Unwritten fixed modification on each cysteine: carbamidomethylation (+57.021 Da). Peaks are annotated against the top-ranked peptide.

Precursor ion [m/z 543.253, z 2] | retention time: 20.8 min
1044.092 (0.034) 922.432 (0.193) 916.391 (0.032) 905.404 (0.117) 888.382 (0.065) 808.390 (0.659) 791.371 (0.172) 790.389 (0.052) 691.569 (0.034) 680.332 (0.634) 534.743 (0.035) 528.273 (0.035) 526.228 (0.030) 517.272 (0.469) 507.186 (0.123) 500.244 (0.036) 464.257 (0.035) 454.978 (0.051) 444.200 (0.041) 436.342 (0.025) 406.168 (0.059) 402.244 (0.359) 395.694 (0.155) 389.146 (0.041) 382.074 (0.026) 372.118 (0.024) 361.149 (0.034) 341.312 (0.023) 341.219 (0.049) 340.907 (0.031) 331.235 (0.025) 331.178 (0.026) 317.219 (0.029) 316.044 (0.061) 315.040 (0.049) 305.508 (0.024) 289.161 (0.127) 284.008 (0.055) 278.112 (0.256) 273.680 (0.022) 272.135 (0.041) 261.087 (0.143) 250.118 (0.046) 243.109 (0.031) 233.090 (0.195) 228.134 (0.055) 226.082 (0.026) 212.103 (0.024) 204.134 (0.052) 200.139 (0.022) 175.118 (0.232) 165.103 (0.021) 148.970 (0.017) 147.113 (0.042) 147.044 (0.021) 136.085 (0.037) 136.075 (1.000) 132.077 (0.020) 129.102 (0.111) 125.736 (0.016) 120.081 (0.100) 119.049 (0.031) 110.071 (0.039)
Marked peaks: y1 +R (175.118), y2 +N (289.161), y3 +L (402.244), y4 +D (517.272), y5 +Y (680.332), y6 +Q (808.390), y7 +N (922.432), b2 +YN (278.112), b3 +Q (406.168), y2-NH3 (272.135), y4-NH3 (500.244), y6-NH3 (791.371), y6-H2O++ (395.694), y7-NH3 (905.404), b2-NH3 (261.087), b3-NH3 (389.146), a2 (250.118), p-NH3++ (534.743), internal LN-CO (200.139), internal LN (228.134), internal NQ (243.109), imm Y (136.075)
Candidate: YNQYDLNR (confidence 99%)
Backbone bonds with an ion: 7 of 7; Source protein: Carboxypeptidase M (CPM, P14384); Residues: 147-154

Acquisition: Origin (species): Homo sapiens. Peptides were fragmented with HCD.